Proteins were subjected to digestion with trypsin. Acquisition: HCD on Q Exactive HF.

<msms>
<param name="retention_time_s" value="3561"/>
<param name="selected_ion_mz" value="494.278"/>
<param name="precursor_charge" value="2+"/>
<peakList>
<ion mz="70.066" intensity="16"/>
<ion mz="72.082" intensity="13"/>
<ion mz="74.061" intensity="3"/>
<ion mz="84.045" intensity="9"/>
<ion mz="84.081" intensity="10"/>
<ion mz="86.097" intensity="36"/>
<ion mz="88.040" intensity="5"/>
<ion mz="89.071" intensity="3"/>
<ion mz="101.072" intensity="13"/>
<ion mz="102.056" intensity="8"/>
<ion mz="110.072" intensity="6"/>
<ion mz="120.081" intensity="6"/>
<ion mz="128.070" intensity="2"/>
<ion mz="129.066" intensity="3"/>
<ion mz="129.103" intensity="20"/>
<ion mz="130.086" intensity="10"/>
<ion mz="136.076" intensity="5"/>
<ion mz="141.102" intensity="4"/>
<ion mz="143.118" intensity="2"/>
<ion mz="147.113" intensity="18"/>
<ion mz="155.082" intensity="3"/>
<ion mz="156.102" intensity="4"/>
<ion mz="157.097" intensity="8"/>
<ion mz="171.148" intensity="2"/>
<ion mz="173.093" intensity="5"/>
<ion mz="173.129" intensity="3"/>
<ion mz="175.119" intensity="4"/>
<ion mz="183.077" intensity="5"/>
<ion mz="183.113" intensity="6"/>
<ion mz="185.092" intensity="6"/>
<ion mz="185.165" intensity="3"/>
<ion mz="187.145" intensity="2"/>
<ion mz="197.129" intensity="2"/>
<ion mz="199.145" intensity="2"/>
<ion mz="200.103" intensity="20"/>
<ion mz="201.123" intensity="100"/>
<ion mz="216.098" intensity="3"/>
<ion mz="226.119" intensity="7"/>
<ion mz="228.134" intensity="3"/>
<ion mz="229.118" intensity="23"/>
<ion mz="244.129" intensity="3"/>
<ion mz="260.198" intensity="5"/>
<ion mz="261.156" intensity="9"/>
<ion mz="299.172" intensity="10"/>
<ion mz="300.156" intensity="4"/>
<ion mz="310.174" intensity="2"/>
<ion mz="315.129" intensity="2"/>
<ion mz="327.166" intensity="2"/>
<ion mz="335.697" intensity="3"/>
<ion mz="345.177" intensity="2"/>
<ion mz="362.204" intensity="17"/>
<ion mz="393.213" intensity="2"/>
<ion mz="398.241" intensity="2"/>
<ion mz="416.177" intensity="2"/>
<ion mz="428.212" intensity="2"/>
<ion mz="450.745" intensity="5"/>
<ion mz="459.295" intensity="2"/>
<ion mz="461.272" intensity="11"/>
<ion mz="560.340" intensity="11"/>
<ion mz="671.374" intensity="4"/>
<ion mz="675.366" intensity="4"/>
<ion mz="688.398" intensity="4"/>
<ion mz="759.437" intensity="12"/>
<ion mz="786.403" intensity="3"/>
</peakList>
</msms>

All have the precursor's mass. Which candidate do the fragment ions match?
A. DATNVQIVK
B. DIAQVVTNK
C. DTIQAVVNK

Candidate B: DIAQVVTNK.

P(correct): 99%
Fragment ions:
a2: 201.123
imm L/I: 86.097
b2: 229.118
int(AQ): 200.103
y1-H2O: 129.103
y1: 147.113
y3: 362.204
imm V: 72.082
imm Q: 101.072
y7: 759.437
y5: 560.340
y4: 461.272
int(AQV): 299.172
imm K-NH3: 84.081
y1-NH3: 130.086
y2: 261.156
imm Q-NH3: 84.045
a1: 88.040
y6-NH3: 671.374
y6: 688.398
b3: 300.156
int(QV): 228.134
imm T: 74.061
y6-H2O++: 335.697
y2-NH3: 244.129
int(TN): 216.098
y3-NH3: 345.177
int(VV-CO): 171.148
int(VV): 199.145
b4: 428.212
int(AQVV): 398.241